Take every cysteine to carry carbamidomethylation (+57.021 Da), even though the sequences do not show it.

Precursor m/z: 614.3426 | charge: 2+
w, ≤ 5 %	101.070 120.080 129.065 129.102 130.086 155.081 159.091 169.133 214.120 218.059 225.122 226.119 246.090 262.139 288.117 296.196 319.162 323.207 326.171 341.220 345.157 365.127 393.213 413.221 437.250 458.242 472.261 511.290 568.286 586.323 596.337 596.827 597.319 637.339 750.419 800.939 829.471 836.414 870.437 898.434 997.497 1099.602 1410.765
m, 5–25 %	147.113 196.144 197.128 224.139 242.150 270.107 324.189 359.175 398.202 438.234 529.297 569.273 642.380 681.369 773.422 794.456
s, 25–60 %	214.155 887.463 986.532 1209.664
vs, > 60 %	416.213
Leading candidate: QLVNMLLPGDK, 99%
PTMs: none; Theoretical neutral mass: 1226.6693 Da; Bond coverage: 9 of 10; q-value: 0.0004
Annotation: 147.113 is y1, 262.139 is y2, 319.162 is y3, 416.213 is y4, 529.297 is y5, 642.380 is y6, 773.422 is y7, 887.463 is y8, 986.532 is y9, 242.150 is b2, 341.220 is b3, 129.102 is y1-18, 130.086 is y1-17, 398.202 is y4-18, 511.290 is y5-18, 870.437 is y8-17, 224.139 is b2-18, 225.122 is b2-17, 323.207 is b3-18, 324.189 is b3-17, 437.250 is b4-18, 438.234 is b4-17, 568.286 is b5-18, 569.273 is b5-17, 681.369 is b6-18, 794.456 is b7-18, 101.070 is a1, 214.155 is a2, 155.081 is internal PG, 214.120 is internal VN, 246.090 is internal NM, 270.107 is internal PGD, 345.157 is internal VNM, 359.175 is internal NML, 458.242 is internal LVNM, 472.261 is internal NMLL

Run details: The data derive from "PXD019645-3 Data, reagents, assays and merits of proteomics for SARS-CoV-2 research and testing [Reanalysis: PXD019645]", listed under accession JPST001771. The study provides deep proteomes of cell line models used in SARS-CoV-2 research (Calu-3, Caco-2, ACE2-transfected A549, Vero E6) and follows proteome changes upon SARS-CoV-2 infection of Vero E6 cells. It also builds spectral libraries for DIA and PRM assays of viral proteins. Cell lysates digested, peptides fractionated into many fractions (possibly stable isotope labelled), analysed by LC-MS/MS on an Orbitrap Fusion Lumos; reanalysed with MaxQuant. Sample conditions: material: cells. Proteins were subjected to digestion with trypsin. Tandem mass spectra were obtained on Orbitrap Fusion Lumos.